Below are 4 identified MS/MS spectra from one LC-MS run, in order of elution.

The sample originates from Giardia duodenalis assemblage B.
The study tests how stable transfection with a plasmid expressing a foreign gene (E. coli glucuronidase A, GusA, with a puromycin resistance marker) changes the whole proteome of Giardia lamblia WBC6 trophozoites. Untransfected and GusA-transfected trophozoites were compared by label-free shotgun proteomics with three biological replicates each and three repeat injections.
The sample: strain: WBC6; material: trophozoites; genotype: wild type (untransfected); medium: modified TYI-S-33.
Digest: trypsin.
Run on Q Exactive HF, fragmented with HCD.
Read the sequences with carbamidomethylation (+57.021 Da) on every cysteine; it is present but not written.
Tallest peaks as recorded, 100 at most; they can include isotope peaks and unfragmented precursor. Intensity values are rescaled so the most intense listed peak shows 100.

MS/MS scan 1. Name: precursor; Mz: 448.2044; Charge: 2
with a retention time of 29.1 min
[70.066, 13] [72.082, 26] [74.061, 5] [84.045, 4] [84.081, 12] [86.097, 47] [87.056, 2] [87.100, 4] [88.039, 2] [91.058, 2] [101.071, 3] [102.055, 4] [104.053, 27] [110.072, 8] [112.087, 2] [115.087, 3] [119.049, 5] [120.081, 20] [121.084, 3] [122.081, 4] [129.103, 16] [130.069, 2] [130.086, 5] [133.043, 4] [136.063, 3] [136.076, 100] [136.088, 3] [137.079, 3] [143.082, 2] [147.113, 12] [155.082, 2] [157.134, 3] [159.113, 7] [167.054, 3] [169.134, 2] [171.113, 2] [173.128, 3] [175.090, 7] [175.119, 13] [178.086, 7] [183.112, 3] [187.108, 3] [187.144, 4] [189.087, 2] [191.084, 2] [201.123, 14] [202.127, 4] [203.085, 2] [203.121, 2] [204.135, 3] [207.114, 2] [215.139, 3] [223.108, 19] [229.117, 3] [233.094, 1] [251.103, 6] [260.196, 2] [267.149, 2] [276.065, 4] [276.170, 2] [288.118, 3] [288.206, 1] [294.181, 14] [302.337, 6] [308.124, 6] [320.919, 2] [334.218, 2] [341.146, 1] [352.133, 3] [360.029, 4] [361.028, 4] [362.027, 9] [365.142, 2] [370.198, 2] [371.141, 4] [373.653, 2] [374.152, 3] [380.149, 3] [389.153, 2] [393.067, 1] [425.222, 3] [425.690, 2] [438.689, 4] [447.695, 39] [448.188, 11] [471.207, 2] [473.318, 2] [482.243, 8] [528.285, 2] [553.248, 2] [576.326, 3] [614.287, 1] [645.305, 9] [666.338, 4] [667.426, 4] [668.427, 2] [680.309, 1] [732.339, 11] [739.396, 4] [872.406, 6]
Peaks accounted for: y(1) +K 147.113, y(2) +F 294.181, y(3) +M 425.222, y(4) +G 482.243, y(5) +Y 645.305, y(6) +S 732.339, b(2) +YS 251.103, y(1)-H2O 129.103, y(1)-NH3 130.086, y(2)-H2O 276.170, b(2)-H2O 233.094, a(2) 223.108, internal SYG 308.124, internal YGM 352.133, Imm-K-NH3 84.081, Imm-M 104.053, Imm-F 120.081, Imm-Y 136.076, Imm-F isotope 121.084, Imm-Y isotope 137.079
Proposed sequence: YSYGMFK [very high, 99%]

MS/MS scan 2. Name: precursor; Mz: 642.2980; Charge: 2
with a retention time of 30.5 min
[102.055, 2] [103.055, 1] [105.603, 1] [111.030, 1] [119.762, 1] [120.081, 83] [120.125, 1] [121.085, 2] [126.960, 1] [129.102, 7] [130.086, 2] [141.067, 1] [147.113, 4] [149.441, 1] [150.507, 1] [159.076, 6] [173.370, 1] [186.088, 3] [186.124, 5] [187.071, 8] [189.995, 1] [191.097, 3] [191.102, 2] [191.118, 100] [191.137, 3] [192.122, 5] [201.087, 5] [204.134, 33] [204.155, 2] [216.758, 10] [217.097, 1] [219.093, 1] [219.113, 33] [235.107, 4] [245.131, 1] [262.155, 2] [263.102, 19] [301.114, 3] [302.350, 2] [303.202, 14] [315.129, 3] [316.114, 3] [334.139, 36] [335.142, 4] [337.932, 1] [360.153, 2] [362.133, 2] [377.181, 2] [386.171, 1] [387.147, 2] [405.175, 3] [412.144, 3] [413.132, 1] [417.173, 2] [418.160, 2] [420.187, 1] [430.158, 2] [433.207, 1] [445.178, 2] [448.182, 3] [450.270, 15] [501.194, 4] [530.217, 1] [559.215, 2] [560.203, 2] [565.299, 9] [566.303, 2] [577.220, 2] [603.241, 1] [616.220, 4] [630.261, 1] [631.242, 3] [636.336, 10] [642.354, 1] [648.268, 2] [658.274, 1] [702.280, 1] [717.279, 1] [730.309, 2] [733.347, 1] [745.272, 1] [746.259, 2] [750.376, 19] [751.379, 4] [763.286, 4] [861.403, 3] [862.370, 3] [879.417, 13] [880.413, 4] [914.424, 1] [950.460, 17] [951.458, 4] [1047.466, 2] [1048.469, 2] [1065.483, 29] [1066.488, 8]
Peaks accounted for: y(1) +K 147.113, y(2) +G 204.134, y(3) +V 303.202, y(4) +F 450.270, y(5) +D 565.299, y(6) +A 636.336, y(7) +N 750.376, y(8) +E 879.417, y(9) +A 950.460, y(10) +D 1065.483, b(2) +AF 219.113, b(3) +D 334.139, b(4) +A 405.175, b(6) +EN 648.268, y(1)-H2O 129.102, y(1)-NH3 130.086, y(2)-H2O 186.124, y(7)-NH3 733.347, y(8)-H2O 861.403, y(10)-H2O 1047.466, a(2) 191.118, a(4) 377.181, internal DA-CO 159.076, internal NA 186.088, internal DA 187.071, internal AE 201.087, internal FD-CO 235.107, internal FD 263.102, internal NAD 301.114, internal AEN 315.129, internal DAE 316.114, internal DAEN 430.158, internal ADFV 433.207, internal NADF 448.182, Imm-E 102.055, Imm-F 120.081, Imm-F isotope 121.085, a(2) isotope 192.122, b(3) isotope 335.142, y(5) isotope 566.303, y(7) isotope 751.379, y(8) isotope 880.413, y(9) isotope 951.458, y(10) isotope 1066.488
Proposed sequence: AFDAENADFVGK [very high, 99%]

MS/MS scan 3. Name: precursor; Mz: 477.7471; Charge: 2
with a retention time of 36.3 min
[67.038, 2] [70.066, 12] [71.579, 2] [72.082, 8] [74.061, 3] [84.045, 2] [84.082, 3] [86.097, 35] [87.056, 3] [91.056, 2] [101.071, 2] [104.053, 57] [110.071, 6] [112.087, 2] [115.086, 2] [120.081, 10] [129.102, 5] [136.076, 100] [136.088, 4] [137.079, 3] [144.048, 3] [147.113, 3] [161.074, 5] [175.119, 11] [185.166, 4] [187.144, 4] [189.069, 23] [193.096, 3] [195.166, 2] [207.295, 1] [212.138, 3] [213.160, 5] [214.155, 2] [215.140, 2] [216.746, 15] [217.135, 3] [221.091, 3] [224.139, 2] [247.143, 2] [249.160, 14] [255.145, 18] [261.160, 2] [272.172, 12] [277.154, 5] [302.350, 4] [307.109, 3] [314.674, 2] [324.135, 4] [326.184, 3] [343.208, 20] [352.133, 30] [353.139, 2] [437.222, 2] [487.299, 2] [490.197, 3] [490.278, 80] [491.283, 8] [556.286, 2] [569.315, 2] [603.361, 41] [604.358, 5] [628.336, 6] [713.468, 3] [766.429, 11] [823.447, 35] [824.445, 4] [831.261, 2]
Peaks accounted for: y(1) +R 175.119, y(2) +P 272.172, y(3) +A 343.208, y(4) +F 490.278, y(5) +L 603.361, y(6) +Y 766.429, y(7) +G 823.447, b(2) +MG 189.069, b(3) +Y 352.133, y(2)-NH3 255.145, y(3)-NH3 326.184, a(2) 161.074, a(3) 324.135, internal GY-CO 193.096, internal GY 221.091, internal YL-CO 249.160, internal LF 261.160, internal YL 277.154, Imm-P 70.066, Imm-L/I 86.097, Imm-M 104.053, Imm-R-NH3 112.087, Imm-F 120.081, Imm-Y 136.076, Imm-Y isotope 137.079, b(3) isotope 353.139, y(4) isotope 491.283, y(7) isotope 824.445
Proposed sequence: MGYLFAPR [very high, 99%]

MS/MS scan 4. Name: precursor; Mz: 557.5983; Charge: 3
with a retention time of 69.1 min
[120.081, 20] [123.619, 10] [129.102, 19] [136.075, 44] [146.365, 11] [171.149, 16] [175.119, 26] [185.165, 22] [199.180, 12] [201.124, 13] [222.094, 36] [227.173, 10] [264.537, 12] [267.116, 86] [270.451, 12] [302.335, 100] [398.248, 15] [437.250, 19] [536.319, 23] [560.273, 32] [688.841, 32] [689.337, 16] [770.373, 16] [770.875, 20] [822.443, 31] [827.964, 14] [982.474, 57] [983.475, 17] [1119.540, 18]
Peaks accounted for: y(1) +R 175.119, y(3) +VY 437.250, y(4) +V 536.319, y(7) +ASQ 822.443, y(8) +C 982.474, y(9) +H 1119.540, y(9)^2 560.273, y(12)^2 +GSL 688.841, y(13)^2 +Y 770.373, a(2) 267.116, internal SL 201.124, Imm-Y 136.075, y(12)^2 isotope 689.337, y(13)^2 isotope 770.875, y(8) isotope 983.475
Proposed sequence: MYGSLHCASQVVYR [very high, 99%]